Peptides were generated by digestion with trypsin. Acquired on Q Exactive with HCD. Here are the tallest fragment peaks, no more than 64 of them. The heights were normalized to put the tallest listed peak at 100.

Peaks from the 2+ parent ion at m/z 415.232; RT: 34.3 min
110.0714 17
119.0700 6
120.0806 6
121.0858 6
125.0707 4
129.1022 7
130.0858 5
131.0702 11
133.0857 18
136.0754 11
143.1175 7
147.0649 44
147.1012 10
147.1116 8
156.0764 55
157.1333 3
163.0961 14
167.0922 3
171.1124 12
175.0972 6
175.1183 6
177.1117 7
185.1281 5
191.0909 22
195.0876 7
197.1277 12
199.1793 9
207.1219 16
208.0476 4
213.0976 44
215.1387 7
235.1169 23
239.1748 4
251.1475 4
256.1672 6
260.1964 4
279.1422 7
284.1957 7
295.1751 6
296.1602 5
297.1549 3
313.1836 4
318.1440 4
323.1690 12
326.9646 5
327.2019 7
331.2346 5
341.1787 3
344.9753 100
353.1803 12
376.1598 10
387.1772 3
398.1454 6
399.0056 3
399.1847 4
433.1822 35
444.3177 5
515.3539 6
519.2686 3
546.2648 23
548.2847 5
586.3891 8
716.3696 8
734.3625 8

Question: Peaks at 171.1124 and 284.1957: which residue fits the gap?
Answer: Measured gap 113.0833 versus residue mass 113.0841: a match to leucine or isoleucine (L/I).

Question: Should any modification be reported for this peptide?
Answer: No, there is none to report.

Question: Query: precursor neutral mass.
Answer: Taking the proton mass 1.00728 off the m/z and then multiplying by 2 gives 828.449 Da.

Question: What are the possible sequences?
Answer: LGIIGYGH (0.99)

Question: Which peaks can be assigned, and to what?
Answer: y1 (156.0764); y2 (213.0976); y3 (376.1598); y4 (433.1822); y5 (546.2648); y7 (716.3696); b2 (171.1124); b3 (284.1957); y2-H2O (195.0876); a2 (143.1175); Imm-H (110.0714); Imm-Y (136.0754)

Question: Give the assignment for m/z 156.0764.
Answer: m/z 156.0764 is due to y1, that is, the last residue (H), charge 1+.

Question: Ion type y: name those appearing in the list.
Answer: y1, y2, y3, y4, y5 and y7.

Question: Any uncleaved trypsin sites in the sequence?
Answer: No missed cleavages.